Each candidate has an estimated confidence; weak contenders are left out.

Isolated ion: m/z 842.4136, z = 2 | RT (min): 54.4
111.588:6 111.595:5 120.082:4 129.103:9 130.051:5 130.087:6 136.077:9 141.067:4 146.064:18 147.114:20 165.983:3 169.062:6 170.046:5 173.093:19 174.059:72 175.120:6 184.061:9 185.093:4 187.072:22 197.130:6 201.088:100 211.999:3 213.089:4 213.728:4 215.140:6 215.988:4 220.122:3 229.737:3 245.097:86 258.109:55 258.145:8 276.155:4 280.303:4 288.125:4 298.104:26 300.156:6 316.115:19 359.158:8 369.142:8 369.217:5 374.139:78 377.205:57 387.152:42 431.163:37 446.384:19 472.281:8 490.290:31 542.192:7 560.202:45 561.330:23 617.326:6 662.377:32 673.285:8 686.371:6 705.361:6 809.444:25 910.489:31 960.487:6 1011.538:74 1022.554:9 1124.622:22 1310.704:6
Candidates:
- (ac)-MAEGEITTFTALTEK (confidence 0.99)
Modified residues: acetylation on the N-terminus | Molecular formula: C73H118N16O27S | Monoisotopic mass: 1682.8073 Da | Precursor mass error: +3.2 ppm | Intensity explained: 86% | Bond coverage: 14 of 14 | Precursor neutral mass: 1682.813 Da | Residues whose order the peaks leave open: none
Peaks accounted for: {"y1": 147.11, "y2": 276.16, "y3": 377.21, "y4": 490.29, "y5": 561.33, "y6": 662.38, "y7": 809.44, "y8": 910.49, "y9": 1011.54, "y10": 1124.62, "y12": 1310.70, "b1": 174.06, "b2": 245.10, "b3": 374.14, "b4": 431.16, "b5": 560.20, "b6": 673.29, "y1-H2O": 129.10, "y1-NH3": 130.09, "y2-H2O": 258.15, "y4-H2O": 472.28, "b5-H2O": 542.19, "a1": 146.06, "internal-EG-H2O": 169.06, "internal-TA": 173.09, "internal-EG": 187.07, "internal-IT-H2O": 197.13, "internal-AE": 201.09, "internal-IT": 215.14, "internal-AEG": 258.11, "internal-EGE-H2O": 298.10, "internal-GEI": 300.16, "internal-EGE": 316.12, "internal-AEGE": 387.15, "imm(F)": 120.08}

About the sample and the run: Sample: Homo sapiens. Digest: trypsin. Fragmentation technique: HCD.